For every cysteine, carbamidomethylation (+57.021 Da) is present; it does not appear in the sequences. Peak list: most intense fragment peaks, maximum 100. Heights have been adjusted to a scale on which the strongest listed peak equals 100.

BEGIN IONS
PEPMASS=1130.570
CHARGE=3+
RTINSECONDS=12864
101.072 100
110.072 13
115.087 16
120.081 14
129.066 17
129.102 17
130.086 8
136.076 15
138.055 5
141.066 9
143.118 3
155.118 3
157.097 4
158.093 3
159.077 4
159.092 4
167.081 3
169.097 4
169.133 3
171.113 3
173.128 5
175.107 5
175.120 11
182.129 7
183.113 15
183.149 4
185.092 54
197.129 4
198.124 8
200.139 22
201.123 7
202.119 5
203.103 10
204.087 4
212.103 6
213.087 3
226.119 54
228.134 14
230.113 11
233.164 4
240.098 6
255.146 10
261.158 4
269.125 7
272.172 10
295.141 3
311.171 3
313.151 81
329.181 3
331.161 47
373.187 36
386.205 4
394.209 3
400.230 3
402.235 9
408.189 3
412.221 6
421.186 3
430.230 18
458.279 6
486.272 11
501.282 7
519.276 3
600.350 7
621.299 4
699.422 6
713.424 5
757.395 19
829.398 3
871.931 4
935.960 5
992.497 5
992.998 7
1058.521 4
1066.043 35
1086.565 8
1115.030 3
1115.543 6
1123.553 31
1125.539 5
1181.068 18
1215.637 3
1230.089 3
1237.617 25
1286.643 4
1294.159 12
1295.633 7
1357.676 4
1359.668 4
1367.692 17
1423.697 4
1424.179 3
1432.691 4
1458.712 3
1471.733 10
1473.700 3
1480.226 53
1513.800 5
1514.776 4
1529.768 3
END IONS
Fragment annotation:
175.12  y1
272.17  y2
400.23  y3
501.28  y4
600.35  y5
699.42  y6
1086.57  y9
1215.64  y10
1286.64  y11
1357.68  y12
1513.80  y13
757.40  y13++
871.93  y15++
935.96  y16++
992.50  y17++
1066.04  y18++
1123.55  y19++
1181.07  y20++
1237.62  y21++
1294.16  y22++
1367.69  y23++
1480.23  y25++
1529.77  y26++
203.10  b2
331.16  b3
430.23  b4
158.09  y1-NH3
255.15  y2-NH3
1115.03  y19-NH3++
1471.73  y25-NH3++
185.09  b2-H2O
313.15  b3-H2O
412.22  b4-H2O
175.11  a2
402.24  a4
169.13  VP-CO internal
173.13  VT-CO internal
183.11  VT-H2O internal
197.13  VP internal
198.12  PQ-CO internal
200.14  QV-CO internal
201.12  VT internal
202.12  TQ-CO internal
212.10  TQ-H2O internal
226.12  PQ internal
228.13  QV internal
230.11  TQ internal
233.16  FI-CO internal
261.16  FI internal
311.17  TQV-H2O internal
329.18  TQV internal
373.19  PQF internal
486.27  PQFI internal
101.07  imm Q
120.08  imm F
993.00  y17++ isotope
Possible sequences: {"TTQVPQFILDDFIQNDRAAECNIVVTQPR selected as M+1": "probable, 90%"}
Chemical formula: C147H234N42O48S
Intensity explained: 78%
Backbone bonds with an ion: 23 of 28
Protein match: ATP-dependent RNA helicase A (DHX9, Q08211)
Residues the ladder does not order: P5-Q6, N15-D16, C21-I23

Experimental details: Sampled organism(s): Homo sapiens. Proteins were subjected to digestion with trypsin. Ions fragmented via HCD.